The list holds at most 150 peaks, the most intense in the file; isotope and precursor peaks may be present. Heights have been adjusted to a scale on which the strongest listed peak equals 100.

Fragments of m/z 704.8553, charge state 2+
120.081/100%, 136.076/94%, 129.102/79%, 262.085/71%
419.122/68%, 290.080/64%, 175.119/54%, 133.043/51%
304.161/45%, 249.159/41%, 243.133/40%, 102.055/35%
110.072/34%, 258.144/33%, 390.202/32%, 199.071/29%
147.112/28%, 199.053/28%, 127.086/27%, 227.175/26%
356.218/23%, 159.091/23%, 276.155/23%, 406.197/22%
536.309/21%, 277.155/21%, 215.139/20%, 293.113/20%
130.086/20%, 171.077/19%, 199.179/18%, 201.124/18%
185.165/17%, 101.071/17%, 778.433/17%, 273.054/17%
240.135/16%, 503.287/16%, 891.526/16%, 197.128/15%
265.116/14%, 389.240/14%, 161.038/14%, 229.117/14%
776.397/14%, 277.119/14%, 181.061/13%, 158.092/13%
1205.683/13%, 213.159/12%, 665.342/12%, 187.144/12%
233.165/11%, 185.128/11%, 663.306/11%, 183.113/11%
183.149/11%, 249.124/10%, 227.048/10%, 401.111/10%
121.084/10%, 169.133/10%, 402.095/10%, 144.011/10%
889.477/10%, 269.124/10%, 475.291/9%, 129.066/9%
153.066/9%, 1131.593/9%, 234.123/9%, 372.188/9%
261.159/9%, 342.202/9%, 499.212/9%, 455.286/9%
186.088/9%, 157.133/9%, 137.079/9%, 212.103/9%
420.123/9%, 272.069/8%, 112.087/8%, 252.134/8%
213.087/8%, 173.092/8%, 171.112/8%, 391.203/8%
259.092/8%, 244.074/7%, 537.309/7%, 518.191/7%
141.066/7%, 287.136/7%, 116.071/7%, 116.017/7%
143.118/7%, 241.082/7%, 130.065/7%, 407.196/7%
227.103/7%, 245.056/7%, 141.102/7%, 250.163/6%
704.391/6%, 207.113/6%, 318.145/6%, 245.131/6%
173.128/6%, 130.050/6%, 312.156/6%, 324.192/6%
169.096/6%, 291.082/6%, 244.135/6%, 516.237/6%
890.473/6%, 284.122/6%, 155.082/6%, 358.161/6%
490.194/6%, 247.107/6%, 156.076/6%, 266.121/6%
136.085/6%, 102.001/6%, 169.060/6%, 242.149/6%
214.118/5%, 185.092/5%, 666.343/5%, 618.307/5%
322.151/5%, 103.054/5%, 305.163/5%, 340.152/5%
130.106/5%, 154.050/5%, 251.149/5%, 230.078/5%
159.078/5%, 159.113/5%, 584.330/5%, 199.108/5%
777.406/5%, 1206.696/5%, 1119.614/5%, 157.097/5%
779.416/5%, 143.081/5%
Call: C[Carbamidomethyl]EEVLLEFIEK (high)
Modifications: carbamidomethylation on C1 | Formula: C63H101N13O21S | Monoisotopic mass: 1407.6956 Da | Error: +0.3 ppm | Matched intensity: 37% | Bonds covered: 8 of 10 | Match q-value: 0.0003 | Measured neutral mass: 1407.696 Da | Stretches of unproven order: C1-E2, L6-E7
Annotated peaks: 120.081 is F immonium | 129.102 is y1-H2O | 262.085 is a2 | 419.122 is b3 | 290.080 is b2 | 133.043 is a1 | 102.055 is E immonium | 258.144 is y2-H2O | 390.202 is LEF internal | 147.112 is y1 | 356.218 is LLE internal | 276.155 is y2 | 536.309 is y4 | 130.086 is y1-NH3 | 778.433 is y6 | 503.287 is LLEF internal | 891.526 is y7 | 389.240 is y3 | 401.111 is b3-H2O | 121.084 is F immonium isotope | 342.202 is EVL internal | 455.286 is EVLL internal | 420.123 is b3 isotope | 272.069 is b2-H2O | 391.203 is LEF internal isotope | 537.309 is y4 isotope | 518.191 is b4 | 324.192 is EVL-H2O internal | 291.082 is b2 isotope | 358.161 is EEV internal | 490.194 is a4 | 340.152 is EEV-H2O internal

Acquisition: The digesting enzyme was trypsin. For these spectra the fragmentation method was HCD.